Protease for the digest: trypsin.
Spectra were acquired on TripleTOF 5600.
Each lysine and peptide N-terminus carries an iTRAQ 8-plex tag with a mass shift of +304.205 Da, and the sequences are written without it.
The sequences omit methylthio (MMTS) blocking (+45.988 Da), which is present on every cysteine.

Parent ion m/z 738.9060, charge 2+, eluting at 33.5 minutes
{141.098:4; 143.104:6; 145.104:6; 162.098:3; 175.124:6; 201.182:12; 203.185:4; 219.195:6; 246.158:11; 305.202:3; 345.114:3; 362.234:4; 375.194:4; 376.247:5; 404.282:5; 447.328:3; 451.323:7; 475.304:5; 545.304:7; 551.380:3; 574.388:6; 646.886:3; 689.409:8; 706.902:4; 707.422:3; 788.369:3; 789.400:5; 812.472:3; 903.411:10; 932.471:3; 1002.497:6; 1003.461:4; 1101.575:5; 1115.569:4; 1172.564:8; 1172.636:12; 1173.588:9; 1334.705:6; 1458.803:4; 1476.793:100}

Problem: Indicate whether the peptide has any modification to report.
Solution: No, none to report.

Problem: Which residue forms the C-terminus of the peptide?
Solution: The residue is arginine (R).

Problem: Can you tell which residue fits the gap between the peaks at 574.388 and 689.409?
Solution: Measured gap 115.021 versus residue mass 115.027: a match to aspartate (D).

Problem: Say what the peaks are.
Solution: 246.158 is y2; 362.234 is b1; 375.194 is y3; 447.328 is a2; 545.304 is y5; 574.388 is b3; 689.409 is b4; 903.411 is y9; 1002.497 is y10; 1115.569 is y11; 1476.793 is precursor

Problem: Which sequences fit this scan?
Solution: {"GLVDGGEAVEAR": "high"}